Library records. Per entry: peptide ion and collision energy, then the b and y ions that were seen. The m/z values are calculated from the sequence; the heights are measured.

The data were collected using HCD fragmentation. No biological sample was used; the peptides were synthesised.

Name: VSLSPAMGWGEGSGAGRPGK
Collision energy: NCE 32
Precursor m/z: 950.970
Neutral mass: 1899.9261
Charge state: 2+
M/Z, rel. int., assignment
147.113, 12, y1
187.108, 25, b2
300.192, 6, b3
301.187, 29, y3
387.224, 22, b4
514.310, 9, y5
608.297, 6, y13^2
642.368, 15, y7
673.817, 9, y14^2
757.862, 83, y16^2
786.422, 48, y9
801.378, 17, y17^2
901.436, 8, y19^2
972.486, 80, y11
1158.565, 35, y12
1215.587, 100, y13
1346.627, 41, y14
1417.664, 21, y15
1514.717, 85, y16
1601.749, 20, y17
END

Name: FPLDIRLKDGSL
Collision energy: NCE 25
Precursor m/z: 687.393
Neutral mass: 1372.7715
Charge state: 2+
M/Z, rel. int., assignment
132.102, 9, y1
219.134, 6, y2
245.128, 14, b2
451.277, 16, y8^2
473.239, 26, b4
492.305, 11, b8^2
549.819, 19, b9^2
565.332, 16, y10^2
578.330, 8, b10^2
613.859, 100, y11^2
621.846, 51, b11^2
788.462, 10, y7
855.509, 7, b7
901.547, 39, y8
983.604, 14, b8
1016.573, 25, y9
1098.631, 7, b9
1129.658, 25, y10
END

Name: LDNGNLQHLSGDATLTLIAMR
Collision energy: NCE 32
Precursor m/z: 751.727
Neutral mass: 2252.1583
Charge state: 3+
M/Z, rel. int., assignment
175.119, 35, y1
229.118, 19, b2
306.159, 9, y2
343.161, 9, b3
377.197, 30, y3
490.281, 52, y4
603.365, 40, y5
632.799, 7, b12^2
668.318, 10, b13^2
704.412, 100, y6
817.496, 53, y7
918.544, 41, y8
956.009, 8, y18^2
989.581, 19, y9
1013.031, 11, y19^2
1070.544, 23, y20^2
1248.662, 23, y12
1361.746, 12, y13
END